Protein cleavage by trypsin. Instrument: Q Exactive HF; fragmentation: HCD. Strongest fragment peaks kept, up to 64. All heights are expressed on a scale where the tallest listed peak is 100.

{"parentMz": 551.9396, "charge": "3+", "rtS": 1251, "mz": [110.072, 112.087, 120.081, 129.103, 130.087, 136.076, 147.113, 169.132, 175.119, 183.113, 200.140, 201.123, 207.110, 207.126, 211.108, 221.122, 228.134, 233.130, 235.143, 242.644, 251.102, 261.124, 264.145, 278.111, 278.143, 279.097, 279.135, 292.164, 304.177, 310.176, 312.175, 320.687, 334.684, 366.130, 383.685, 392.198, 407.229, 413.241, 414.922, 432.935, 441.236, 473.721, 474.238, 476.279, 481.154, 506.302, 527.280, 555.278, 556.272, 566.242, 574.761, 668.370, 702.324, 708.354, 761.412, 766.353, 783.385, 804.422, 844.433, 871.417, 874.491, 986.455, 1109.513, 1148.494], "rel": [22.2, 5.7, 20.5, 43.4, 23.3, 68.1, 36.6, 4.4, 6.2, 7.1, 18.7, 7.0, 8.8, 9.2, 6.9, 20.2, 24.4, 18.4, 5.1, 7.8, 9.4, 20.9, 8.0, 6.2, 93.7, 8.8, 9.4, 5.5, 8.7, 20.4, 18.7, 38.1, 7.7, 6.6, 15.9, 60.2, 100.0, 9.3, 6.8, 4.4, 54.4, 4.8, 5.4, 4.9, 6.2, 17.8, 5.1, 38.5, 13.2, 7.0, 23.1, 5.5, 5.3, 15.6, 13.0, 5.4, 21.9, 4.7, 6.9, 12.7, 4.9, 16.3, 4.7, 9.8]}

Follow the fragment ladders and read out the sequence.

With a charge of 3+, the precursor at m/z 551.9396 amounts to 1652.797 Da as a neutral molecule.

y-ion ladder, read starting at the C-terminus, from H2O plus a proton (19.018):
y1 147.113: +128.095 = K
y2 310.176: +163.063 = Y
y3 407.229: +97.053 = P
y4 506.302: +99.073 = V
y6 708.354: +202.052 = perhaps D + S (order unknown)
y7 871.417: +163.063 = Y
y8 986.455: +115.038 = D
Last y ion to whole peptide (MH+): 667.35 = a gap of unknown composition

Start at 1.007 (a proton) and follow the b series from the N-terminus:
b2 304.177: +303.170 = perhaps F + R (order unknown)
b3 441.236: +137.059 = H
b4 555.278: +114.042 = N
b5 668.370: +113.092 = L/I
b6 783.385: +115.015 = D
b? 1148.494: +365.109 = a gap of unknown composition

Together the steps give <303.170>HNLDY<202.052>VPYK, with each open stretch written as its mass. L stands for leucine or isoleucine, which have the same mass.

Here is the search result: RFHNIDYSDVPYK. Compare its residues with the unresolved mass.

303.170: RF, 303.170 by calculation
202.052: SD, 202.059 by calculation
Its calculated mass is 1652.795 Da, and the precursor gives 1652.797.

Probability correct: 99%
Labelled peaks: imm(H) 110.072, imm(R-NH3) 112.087, imm(F) 120.081, y1-H2O 129.103, y1-NH3 130.087, imm(Y) 136.076, y1 147.113, internal-NI-CO 200.140, b3 2+ 221.122, internal-NI 228.134, internal-PY-CO 233.130, internal-YS 251.102, internal-PY 261.124, b4 2+ 278.143, internal-DY 279.097, y2-H2O 292.164, b2 304.177, y2 310.176, b5 2+ 334.684, internal-DYS 366.130, b6-NH3 2+ 383.685, b6 2+ 392.198, y3 407.229, a3 413.241, b3 441.236, b7 2+ 473.721, internal-DYSD 481.154, y4 506.302, a4 527.280, b4 555.278, b9-NH3 2+ 566.242, b9 2+ 574.761, b5 668.370, y6 708.354, b6-NH3 766.353, b6 783.385, y7 871.417, y8 986.455, b9 1148.494